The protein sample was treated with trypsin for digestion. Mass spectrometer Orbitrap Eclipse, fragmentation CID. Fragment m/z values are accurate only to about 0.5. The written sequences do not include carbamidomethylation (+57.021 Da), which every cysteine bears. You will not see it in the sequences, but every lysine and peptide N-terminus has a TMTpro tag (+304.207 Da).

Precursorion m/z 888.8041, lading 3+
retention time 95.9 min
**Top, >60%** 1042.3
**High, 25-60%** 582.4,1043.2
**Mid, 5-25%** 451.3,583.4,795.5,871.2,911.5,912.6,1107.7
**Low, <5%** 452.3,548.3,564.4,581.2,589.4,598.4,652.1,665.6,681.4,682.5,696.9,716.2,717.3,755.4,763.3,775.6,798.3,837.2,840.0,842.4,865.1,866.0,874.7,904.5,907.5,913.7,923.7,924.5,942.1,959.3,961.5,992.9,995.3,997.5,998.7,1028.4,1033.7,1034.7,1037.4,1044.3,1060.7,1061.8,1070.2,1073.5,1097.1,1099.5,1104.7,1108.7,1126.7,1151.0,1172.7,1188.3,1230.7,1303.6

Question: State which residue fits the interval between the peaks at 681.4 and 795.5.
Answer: The peaks are 114.1 apart, matching asparagine (N) with residue mass 114.0.

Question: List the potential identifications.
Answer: TWYGVPGYAAEQLENVMK (confidence 99%)

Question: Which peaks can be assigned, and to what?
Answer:
| m/z | ion |
|---|---|
| 1042.3 | b16++ |
| 582.4 | y2+ |
| 911.5 | b5+ |
| 451.3 | y1+ |
| 871.2 | b13++ |
| 1107.7 | b17++ |
| 912.6 | b5+ 13C |
| 795.5 | y4+ |
| 924.5 | y5+ |
| 452.3 | y1+ 13C |
| 681.4 | y3+ |
| 755.4 | b3+ |